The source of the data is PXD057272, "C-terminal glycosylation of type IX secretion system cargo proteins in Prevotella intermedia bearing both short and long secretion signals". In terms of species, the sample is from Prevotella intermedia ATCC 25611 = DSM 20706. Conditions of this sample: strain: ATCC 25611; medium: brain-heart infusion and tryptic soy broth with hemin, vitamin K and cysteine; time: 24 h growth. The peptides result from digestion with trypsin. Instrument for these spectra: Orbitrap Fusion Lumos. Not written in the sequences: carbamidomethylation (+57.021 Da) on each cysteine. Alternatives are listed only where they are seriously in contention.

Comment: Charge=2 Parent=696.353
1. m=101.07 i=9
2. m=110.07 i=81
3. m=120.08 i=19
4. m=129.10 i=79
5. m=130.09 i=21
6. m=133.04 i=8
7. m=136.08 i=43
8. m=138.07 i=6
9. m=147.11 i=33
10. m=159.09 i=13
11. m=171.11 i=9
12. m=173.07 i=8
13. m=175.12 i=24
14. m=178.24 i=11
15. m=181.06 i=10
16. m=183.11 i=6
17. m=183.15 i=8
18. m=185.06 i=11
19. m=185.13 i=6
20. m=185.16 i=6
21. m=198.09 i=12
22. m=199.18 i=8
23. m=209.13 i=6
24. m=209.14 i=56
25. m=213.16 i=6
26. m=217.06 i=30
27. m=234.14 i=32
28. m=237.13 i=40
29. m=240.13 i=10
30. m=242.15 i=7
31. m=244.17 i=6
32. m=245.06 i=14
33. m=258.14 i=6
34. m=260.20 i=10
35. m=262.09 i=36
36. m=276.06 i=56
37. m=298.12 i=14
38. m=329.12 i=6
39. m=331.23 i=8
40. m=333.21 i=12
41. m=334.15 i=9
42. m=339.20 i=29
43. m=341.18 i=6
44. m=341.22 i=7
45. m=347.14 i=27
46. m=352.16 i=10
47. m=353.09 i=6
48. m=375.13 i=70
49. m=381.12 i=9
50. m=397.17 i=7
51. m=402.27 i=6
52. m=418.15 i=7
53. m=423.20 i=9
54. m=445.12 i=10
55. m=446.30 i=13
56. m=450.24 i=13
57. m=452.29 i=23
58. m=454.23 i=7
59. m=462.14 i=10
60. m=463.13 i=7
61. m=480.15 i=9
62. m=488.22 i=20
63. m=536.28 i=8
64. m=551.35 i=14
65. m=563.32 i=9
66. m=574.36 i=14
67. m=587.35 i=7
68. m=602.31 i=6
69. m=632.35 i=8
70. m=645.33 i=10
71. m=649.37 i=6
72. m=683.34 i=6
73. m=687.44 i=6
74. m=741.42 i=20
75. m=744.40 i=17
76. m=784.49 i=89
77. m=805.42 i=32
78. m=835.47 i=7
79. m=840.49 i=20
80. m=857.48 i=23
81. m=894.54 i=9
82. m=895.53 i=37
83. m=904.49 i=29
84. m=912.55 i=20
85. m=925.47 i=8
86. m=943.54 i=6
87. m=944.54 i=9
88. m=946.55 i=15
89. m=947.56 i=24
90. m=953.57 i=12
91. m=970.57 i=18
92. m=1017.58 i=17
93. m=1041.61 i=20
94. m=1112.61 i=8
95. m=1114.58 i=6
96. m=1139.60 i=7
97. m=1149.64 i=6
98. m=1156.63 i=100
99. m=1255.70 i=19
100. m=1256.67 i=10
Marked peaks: y1-H2O 129.10; b3 375.13; b2 276.06; y1 147.11; y8 805.42; y9 904.49; a3 347.14; y1-NH3 130.09; y8-CH4SO 741.42; b4 488.22; y9-CH4SO 840.49; y10 1017.58; y10-CH4SO 953.57; y2 260.20; a1 133.04; y3 331.23; y6 587.35; y4 402.27
Best match: CDVLVAM[Oxidation]NAAALK
Probability: 99%
Mods: oxidation on M7
Formula: C58H102N16O19S2
Theoretical neutral mass: 1390.6949 Da
Share of listed intensity explained: 27%
Bond coverage: 9 of 12
Observed mass: 1390.691 Da
Stretches of unproven order: C1-D2, A6-M7, N8-A9
Another precursor seems to contribute: HVDALLVINNER, charge 2, m/z 696.88; its peaks: y1 175.12; b2 237.13; b3 352.16; b4 423.20; b5 536.28; b6 649.37; y6 744.40; y7 857.48; y8 970.57; y9 1041.61; y10 1156.63; y11 1255.70